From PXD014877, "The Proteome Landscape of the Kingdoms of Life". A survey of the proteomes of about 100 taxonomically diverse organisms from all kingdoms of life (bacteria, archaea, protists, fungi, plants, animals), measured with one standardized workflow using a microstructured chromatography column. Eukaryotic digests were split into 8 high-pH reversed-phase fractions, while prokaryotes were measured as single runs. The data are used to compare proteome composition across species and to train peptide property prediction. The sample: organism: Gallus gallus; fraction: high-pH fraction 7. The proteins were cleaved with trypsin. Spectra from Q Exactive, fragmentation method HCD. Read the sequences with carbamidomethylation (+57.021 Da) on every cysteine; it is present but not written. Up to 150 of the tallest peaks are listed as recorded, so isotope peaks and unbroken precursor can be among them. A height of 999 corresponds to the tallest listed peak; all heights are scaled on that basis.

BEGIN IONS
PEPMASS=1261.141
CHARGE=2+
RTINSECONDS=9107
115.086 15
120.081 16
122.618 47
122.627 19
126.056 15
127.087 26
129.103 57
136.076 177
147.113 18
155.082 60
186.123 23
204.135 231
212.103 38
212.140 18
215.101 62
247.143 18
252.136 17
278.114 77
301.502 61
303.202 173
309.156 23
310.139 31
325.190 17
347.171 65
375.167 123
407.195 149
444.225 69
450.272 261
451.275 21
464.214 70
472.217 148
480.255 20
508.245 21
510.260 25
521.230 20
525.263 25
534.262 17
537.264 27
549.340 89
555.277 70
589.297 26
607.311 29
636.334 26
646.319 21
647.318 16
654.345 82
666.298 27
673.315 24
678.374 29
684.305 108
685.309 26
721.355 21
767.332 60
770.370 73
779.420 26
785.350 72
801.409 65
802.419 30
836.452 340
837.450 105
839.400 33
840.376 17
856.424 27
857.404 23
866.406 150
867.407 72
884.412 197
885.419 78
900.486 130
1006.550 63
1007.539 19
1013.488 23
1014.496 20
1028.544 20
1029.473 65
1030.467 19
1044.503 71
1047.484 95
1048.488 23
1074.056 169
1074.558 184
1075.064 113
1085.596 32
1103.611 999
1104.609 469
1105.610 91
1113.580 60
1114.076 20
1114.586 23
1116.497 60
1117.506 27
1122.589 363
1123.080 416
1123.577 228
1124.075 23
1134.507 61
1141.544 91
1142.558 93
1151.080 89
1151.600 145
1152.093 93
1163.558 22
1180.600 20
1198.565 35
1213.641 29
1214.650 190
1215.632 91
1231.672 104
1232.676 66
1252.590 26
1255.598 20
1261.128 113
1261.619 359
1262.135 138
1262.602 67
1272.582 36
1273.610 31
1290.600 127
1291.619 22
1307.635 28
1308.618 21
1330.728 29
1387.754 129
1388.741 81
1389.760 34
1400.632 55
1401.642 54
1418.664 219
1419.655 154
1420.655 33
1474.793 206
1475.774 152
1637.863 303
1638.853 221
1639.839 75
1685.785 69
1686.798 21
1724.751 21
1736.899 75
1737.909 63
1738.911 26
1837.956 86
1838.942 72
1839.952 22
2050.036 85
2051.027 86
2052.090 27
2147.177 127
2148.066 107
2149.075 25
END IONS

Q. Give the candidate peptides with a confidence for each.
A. YGGPPPDTVYSGVQPGIGTEVFVGK
Confidence: very likely
Other contenders: none in contention

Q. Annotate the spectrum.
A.
mz,ion
1103.61,y11
1104.61,y11 13C
1122.59,y22^2+
836.45,y8
1637.86,y16
450.27,y4
204.14,y2
1638.85,y16 13C
1418.66,b14
1474.79,y15
884.41,b9
1214.65,y12-NH3
1074.56,y21^2+ 13C
136.08,Y immonium
303.20,y3
1074.06,y21^2+
1419.66,b14 13C
866.41,b9-H2O
407.20,PPPD internal
472.22,b5
1387.75,y14
1290.60,b13
375.17,b4
1261.13,parent^2+
1075.06,y21^2+ 13C2
684.31,b7
837.45,y8 13C
1231.67,y12
1047.48,b10
1142.56,y23-NH3^2+
1105.61,y11 13C2
1151.08,y23^2+
549.34,y5
1837.96,y18
2051.03,y20 13C
2050.04,y20
885.42,b9 13C
278.11,b3
1736.90,y17
785.35,b8
867.41,b9-H2O 13C
555.28,PGIGTE internal
1685.79,b17
444.23,a5
1262.60,a13
1232.68,y12 13C
1029.47,b10-H2O
347.17,a4
1737.91,y17 13C
1006.55,y10
1134.51,b11
155.08,GP internal
1113.58,y22-H2O^2+
767.33,b8-H2O
1116.50,b11-H2O
129.10,y1-H2O
1400.63,b14-H2O
1401.64,b14-H2O 13C
212.10,GGP internal
1272.58,b13-H2O
1420.66,b14 13C2
1085.60,y11-H2O
310.14,PPD internal
678.37,y6
1330.73,y13
607.31,PPPDTV internal
1213.64,y12-H2O
666.30,b7-H2O
1117.51,b11-H2O 13C
856.42,a9
1738.91,y17 13C2
779.42,y7
127.09,GP-CO internal
685.31,b7 13C
510.26,PPDTV internal
673.32,PPDTVY internal
186.12,y2-H2O
1114.59,y22-H2O^2+ 13C2
1048.49,b10 13C
309.16,GGPP internal
508.25,PPPDT internal
451.28,y4 13C
1686.80,b17 13C
1114.08,y22-H2O^2+ 13C
247.14,VF internal
147.11,y1
252.14,GPP internal
325.19,VQP internal
120.08,F immonium

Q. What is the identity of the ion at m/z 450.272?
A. The peak at m/z 450.272 is the ion y4, which here means the last 4 residues (FVGK), charge 1+.

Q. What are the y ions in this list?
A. y1, y2, y3, y4, y5, y6, y7, y8, y10, y11, y12, y13, y14, y15, y16, y17, y18, y20, y21, y22 and y23.